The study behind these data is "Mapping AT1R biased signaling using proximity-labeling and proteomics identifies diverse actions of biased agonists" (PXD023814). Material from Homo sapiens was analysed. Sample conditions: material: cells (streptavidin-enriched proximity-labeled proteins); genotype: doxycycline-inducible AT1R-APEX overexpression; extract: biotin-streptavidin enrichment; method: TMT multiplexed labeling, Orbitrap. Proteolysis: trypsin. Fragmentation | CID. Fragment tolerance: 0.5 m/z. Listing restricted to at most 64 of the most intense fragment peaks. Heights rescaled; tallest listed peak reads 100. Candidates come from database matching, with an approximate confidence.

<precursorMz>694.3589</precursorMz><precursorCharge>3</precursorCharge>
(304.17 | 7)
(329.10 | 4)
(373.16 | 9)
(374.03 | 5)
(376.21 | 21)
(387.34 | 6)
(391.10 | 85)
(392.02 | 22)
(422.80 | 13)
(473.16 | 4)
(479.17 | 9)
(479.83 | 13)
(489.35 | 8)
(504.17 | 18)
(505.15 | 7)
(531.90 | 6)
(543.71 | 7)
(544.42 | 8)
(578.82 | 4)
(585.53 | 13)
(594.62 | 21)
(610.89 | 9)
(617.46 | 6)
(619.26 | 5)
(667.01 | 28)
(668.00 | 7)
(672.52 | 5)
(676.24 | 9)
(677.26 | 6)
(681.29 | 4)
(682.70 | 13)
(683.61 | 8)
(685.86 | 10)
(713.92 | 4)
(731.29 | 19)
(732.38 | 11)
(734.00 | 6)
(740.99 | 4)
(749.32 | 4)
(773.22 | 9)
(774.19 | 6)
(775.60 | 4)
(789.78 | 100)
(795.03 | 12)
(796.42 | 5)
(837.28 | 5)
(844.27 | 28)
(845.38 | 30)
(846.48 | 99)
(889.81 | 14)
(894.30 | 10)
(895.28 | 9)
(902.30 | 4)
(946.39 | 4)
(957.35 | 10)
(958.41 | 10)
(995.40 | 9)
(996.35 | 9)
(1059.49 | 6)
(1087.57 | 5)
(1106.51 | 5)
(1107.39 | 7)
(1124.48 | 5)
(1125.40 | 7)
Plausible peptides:
1. [+229.1629]-EDIDAAIETYNLLSER [0.99]
Modifications: a TMT 6/10/11-plex tag on the N-terminus | Elemental formula: C87[13C]4H146N21[15N]O33 | Precursor error: +1.0 ppm | Share of listed intensity explained: 51% | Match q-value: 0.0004 | Source protein: Ribonucleoside-diphosphate reductase large subunit (RRM1, P23921) | Neutral mass: 2080.055 Da
Annotation: 304.17 -> y2, 373.16 -> y3-H2O, 391.10 -> y3, 392.02 -> y3 iso1, 422.80 -> b6(2+), 479.17 -> b7(2+), 504.17 -> y4, 505.15 -> y4 iso1, 543.71 -> b8(2+), 594.62 -> b9(2+), 619.26 -> y10(2+), 676.24 -> b10(2+), 681.29 -> y12-H2O(2+), 731.29 -> y6, 732.38 -> y6 iso1, 773.22 -> b5, 789.78 -> b12(2+), 844.27 -> b6, 889.81 -> b14(2+), 894.30 -> y7, 957.35 -> b7, 995.40 -> y8, 1107.39 -> y9-NH3, 1124.48 -> y9